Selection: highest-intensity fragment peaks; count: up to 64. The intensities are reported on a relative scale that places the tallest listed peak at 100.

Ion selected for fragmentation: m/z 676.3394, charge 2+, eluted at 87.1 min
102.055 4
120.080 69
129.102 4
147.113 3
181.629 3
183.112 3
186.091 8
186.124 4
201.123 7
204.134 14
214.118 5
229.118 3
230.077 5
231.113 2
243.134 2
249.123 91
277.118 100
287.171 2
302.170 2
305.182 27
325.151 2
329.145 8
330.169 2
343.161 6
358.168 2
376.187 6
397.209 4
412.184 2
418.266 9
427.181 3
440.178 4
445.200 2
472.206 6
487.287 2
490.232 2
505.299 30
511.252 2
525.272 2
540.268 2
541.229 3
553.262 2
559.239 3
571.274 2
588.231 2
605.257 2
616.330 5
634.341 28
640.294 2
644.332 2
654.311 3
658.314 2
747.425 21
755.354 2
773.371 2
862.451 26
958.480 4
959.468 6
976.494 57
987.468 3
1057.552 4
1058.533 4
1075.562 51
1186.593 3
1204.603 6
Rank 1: FEVNDLESLTGK [0.99]
Modifications: none; Molecular formula: C59H94N14O22; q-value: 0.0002; From protein: Magnesium protoporphyrin IX methyltransferase, chloroplastic (CHLM, Q9SW18)
Peak annotations: {"b2": 277.12, "a2": 249.12, "immonium F": 120.08, "y9": 976.49, "y10": 1075.56, "y5": 505.30, "y6": 634.34, "y3": 305.18, "y8": 862.45, "y7": 747.43, "y2": 204.13, "y4": 418.27, "VND internal": 329.15, "SL internal": 201.12, "y11": 1204.60, "EVN internal": 343.16, "y9-NH3": 959.47, "b3": 376.19, "NDLE internal": 472.21, "y6-H2O": 616.33, "VN internal": 214.12, "ND internal": 230.08, "y1-H2O": 129.10, "y2-H2O": 186.12, "y10-NH3": 1058.53, "y10-H2O": 1057.55, "immonium E": 102.06, "y9-H2O": 958.48, "y1": 147.11, "y11-H2O": 1186.59, "SL-H2O internal": 183.11, "EV internal": 229.12, "b5": 605.26, "b5-NH3": 588.23, "y5-H2O": 487.29, "SLT internal": 302.17, "LES internal": 330.17, "LE internal": 243.13, "b4": 490.23, "y3-H2O": 287.17, "EVN-H2O internal": 325.15}

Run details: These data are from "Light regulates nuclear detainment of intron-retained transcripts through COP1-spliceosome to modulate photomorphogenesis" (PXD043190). Species sampled: Arabidopsis thaliana. Sample conditions: genotype: DCS3 overexpression (HA tag); treatment: immunoprecipitation bait DCS3 (HA tag). Digestion of the proteins employed trypsin. Peptides were fragmented with HCD and the spectra were recorded on Orbitrap Fusion.